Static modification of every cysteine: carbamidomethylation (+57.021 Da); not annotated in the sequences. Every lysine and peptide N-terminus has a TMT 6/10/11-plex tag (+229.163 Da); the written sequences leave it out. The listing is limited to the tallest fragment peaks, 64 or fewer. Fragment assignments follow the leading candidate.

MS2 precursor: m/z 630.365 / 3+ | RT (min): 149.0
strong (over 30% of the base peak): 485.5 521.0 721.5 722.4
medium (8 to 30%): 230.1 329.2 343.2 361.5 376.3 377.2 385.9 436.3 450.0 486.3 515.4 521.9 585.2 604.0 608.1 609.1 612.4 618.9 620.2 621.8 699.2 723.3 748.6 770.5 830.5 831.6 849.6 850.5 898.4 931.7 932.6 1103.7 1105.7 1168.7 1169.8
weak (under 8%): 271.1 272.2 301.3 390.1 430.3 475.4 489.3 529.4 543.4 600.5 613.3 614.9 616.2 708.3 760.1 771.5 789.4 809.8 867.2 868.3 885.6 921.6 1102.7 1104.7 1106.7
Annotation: 272.2 y2 +PR, 721.5 y7, 361.5 y7²⁺, 849.6 y8 +Q, 529.4 b3 +LAD, 770.5 b6 +VAA, 385.9 b6²⁺, 898.4 b7 +Q, 450.0 b7²⁺, 485.5 b8²⁺ +A, 521.0 b9²⁺ +A, 1168.7 b10 +Q, 585.2 b10²⁺, 809.8 b15²⁺, 1102.7 y11-NH3, 600.5 a4, 343.2 y3 or b1, 722.4 y7 M+1, 1169.8 b10 M+1
Assignment: LADVAAQAAQPPALAPR (99%)
Mods: only the fixed ones
Formula: C81[13C]4H142N23[15N]O24
Theoretical neutral mass: 1888.0733 Da
Intensity explained: 52%
Bond coverage: 7 of 16
Order not fixed by the main ion series: L1-D3, V4-A6, P11-A15, P16-R17

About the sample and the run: The biological material was derived from Mus musculus. The digest was prepared with trypsin. Setup: Orbitrap Fusion Lumos, CID. Low-resolution MS/MS; allow 0.5 m/z on fragment masses.